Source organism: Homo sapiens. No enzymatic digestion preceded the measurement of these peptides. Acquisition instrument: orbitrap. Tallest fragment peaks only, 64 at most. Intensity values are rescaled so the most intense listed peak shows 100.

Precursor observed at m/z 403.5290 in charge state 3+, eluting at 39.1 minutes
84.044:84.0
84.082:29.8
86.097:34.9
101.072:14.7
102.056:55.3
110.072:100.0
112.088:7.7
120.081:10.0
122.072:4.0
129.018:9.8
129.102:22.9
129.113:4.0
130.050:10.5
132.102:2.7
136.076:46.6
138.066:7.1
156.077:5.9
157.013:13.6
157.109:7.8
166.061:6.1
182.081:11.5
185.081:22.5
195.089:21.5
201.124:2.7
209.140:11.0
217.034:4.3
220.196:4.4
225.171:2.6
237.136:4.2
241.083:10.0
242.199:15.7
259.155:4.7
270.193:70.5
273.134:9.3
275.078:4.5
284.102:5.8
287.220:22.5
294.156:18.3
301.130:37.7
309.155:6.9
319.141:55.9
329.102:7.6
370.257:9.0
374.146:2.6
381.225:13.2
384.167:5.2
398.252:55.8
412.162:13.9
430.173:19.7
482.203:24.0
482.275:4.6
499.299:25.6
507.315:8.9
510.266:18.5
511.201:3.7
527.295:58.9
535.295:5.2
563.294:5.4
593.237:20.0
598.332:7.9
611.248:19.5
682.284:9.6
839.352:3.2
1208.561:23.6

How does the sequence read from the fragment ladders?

Precursor: m/z 403.5290; charge: 3+; neutral mass: 1207.565 Da.

y series (read from the C-terminus; start 19.018, water plus a proton):
y1 182.081: +163.063 = Y
y2 319.141: +137.060 = H
y3 482.203: +163.062 = Y
y4 611.248: +129.045 = E
y5 682.284: +71.036 = A
Difference between MH+ and the last y ion: 526.29 = a gap of unknown composition

b-ion ladder, read starting at the N-terminus, from a single proton (1.007):
b2 270.193: +269.186 = a gap that fits L/I + R (order open)
b3 398.252: +128.059 = Q
b4 527.295: +129.043 = E
b5 598.332: +71.037 = A

Partial sequence: [269.186]QEAEYHY.

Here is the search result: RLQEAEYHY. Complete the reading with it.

RL accounts for the 269.186 gap (calc. 269.185).
Its calculated mass is 1207.562 Da, and the precursor gives 1207.565.

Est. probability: 0.99
Ions assigned: 110.072 = H immonium, 84.044 = E-18 immonium, 270.193 = b2, 527.295 = b4, 319.141 = y2, 398.252 = b3, 102.056 = E immonium, 136.076 = Y immonium, 301.130 = y2-18, 86.097 = L/I immonium, 499.299 = a4, 482.203 = y3, 593.237 = y4-18, 430.173 = EYH internal, 611.248 = y4, 510.266 = b4-17, 242.199 = a2, 101.072 = Q immonium, 412.162 = EYH-18 internal, 381.225 = b3-17, 182.081 = y1, 682.284 = y5, 370.257 = a3, 598.332 = b5, 112.088 = R-17 immonium, 129.113 = a1